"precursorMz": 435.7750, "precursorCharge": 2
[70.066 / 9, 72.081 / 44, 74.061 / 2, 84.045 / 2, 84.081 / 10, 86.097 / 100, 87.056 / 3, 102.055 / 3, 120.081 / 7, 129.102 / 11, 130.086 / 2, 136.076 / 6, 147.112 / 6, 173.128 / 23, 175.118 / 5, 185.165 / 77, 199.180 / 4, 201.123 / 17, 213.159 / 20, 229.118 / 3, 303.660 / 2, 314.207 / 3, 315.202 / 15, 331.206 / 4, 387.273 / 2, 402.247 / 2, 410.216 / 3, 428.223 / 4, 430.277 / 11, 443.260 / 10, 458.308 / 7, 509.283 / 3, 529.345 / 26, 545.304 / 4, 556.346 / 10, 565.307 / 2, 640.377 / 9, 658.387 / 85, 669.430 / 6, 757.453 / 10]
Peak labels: 72.08 -> imm. V | 84.05 -> imm. E-H2O | 86.10 -> imm. L/I | 102.06 -> imm. E | 185.17 -> a2 | 213.16 -> b2 | 229.12 -> internal VE | 314.21 -> a3 | 387.27 -> y3 | 428.22 -> internal EAAR | 458.31 -> y4 | 529.35 -> y5 | 640.38 -> b6 | 658.39 -> y6 | 757.45 -> y7
Candidates, best first:
* LVEAARVI 0.99
Mass error: +2.3 ppm
Bonds covered: 6 of 7
Stretches of unproven order: V7-I8
Another precursor seems to contribute: SLILGAPAK (2+, m/z 435.28): 147.11 -> y1 | 201.12 -> b2 | 315.20 -> y3 | 443.26 -> y5 | 556.35 -> y6 | 669.43 -> y7

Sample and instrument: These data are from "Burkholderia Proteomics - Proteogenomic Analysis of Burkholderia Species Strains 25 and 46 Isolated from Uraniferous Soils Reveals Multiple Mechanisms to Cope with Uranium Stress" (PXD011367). The specimen is from Burkholderia sp. H5.7(2011). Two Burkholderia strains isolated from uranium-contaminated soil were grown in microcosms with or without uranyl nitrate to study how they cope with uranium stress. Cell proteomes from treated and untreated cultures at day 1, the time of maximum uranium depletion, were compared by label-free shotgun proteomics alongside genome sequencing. Enzymatic digestion was performed using trypsin. Mass spectrometer used: Q Exactive.